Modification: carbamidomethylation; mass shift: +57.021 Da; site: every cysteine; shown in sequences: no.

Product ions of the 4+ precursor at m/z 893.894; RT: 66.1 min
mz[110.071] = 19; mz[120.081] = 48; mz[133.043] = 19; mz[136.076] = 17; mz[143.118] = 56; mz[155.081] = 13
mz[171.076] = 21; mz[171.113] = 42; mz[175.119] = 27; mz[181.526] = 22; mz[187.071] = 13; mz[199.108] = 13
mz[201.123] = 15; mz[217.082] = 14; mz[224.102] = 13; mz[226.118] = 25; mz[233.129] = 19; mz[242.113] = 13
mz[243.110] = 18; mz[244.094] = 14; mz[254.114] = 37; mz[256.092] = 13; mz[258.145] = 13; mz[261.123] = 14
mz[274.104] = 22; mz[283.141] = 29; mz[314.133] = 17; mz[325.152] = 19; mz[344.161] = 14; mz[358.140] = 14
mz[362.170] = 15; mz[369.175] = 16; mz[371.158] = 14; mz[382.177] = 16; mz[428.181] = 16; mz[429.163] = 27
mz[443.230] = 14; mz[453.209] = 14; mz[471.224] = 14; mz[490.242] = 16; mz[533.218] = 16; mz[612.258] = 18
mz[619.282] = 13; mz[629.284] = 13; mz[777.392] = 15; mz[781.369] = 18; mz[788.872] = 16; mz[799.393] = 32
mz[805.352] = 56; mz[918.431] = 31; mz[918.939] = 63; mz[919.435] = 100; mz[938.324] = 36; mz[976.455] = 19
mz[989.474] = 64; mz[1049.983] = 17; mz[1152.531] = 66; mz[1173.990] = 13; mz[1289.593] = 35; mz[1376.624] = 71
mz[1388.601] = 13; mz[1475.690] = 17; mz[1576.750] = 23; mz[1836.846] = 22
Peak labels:
175.119	y1+
490.242	y3+
619.282	y4+
805.352	y6+
918.431	y7+
989.474	y8+
1152.531	y9+
1289.593	y10+
1376.624	y11+
1475.690	y12+
1576.750	y13+
788.872	y13++
1836.846	y15+
918.939	y15++
976.455	y16++
1049.983	y17++
171.113	b2+
258.145	b3+
799.393	b8+
369.175	b4-H2O+
143.118	a2+
187.071	internal-EG
199.108	internal-PT
201.123	internal-TV
217.082	internal-SE
226.118	internal-QP
233.129	internal-PY-CO
243.110	internal-NQ
256.092	internal-SEG-H2O
261.123	internal-PY
274.104	internal-SEG
314.133	internal-PTD
344.161	internal-PYT-H2O
362.170	internal-PYT
429.163	internal-PTDD
110.071	Imm-H
120.081	Imm-F
133.043	Imm-C(cam)
136.076	Imm-Y
919.435	y15++ M+1
Shortlist: {"AVSEGLNQPTDDSCFDPYTVSHYAIGEEWER": "99%"}
Modified residues: only the fixed ones; Bond coverage: 17 of 30; Species: Mus musculus; Precursor neutral mass: 3571.547 Da

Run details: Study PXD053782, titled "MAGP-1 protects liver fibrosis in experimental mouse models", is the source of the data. In terms of species, the sample is from Mus musculus. Experimental condition: material: liver extracellular matrix scaffold; genotype: wild type (Mfap2+/+ littermate); treatment: carbon tetrachloride (CCl4) injection; time: 8 weeks of CCl4; extract: decellularized insoluble matrix, in-solution digest. The enzyme used for digestion was trypsin. Data were collected with HCD fragmentation on LTQ Orbitrap Elite.